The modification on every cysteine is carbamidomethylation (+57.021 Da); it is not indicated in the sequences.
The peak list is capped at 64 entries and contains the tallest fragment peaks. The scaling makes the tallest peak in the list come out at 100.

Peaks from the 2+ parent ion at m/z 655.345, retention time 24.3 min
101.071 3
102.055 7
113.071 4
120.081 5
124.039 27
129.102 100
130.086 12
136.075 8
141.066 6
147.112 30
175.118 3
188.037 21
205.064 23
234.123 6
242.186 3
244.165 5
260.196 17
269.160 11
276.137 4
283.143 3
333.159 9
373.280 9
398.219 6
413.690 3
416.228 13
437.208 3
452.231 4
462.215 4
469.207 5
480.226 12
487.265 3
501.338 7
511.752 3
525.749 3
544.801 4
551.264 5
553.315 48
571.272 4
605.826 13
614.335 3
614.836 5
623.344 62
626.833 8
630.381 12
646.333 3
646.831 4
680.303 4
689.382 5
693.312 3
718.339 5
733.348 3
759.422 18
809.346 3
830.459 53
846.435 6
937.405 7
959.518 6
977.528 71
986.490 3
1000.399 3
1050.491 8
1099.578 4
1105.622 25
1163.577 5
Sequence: GM[Oxidation]KFAEEQLLK, 99%
Elemental formula: C58H96N14O18S; Calculated mass: 1308.6748 Da; Intensity explained: 82%; Bonds covered: 10 of 10; Organism: Homo sapiens; Neutral mass: 1308.675 Da
Peak assignments: 101.071: Imm-Q, 102.055: Imm-E, 120.081: Imm-F, 129.102: y1-H2O, 130.086: y1-NH3, 141.066: b2-CH4SO, 147.112: y1, 205.064: b2, 242.186: y2-H2O, 260.196: y2, 269.160: b3-CH4SO, 276.137: b5++, 333.159: b3, 373.280: y3, 416.228: b4-CH4SO, 452.231: a4, 462.215: b4-H2O, 469.207: b8++, 480.226: b4, 487.265: b5-CH4SO, 501.338: y4, 525.749: b9++, 544.801: y9-NH3++, 551.264: b5, 553.315: y9++, 623.344: prec-CH4SO++, 626.833: y10++, 630.381: y5, 646.333: prec-H2O++, 646.831: prec-NH3++, 680.303: b6, 759.422: y6, 809.346: b7, 830.459: y7, 937.405: b8, 959.518: y8-H2O, 977.528: y8, 986.490: b9-CH4SO, 1050.491: b9, 1099.578: b10-CH4SO, 1105.622: y9, 1163.577: b10

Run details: Sampled organism(s): Homo sapiens. Conditions of this sample: strain: HEK293T; material: cells. Enzyme used for proteolysis: trypsin. For these spectra the fragmentation method was HCD.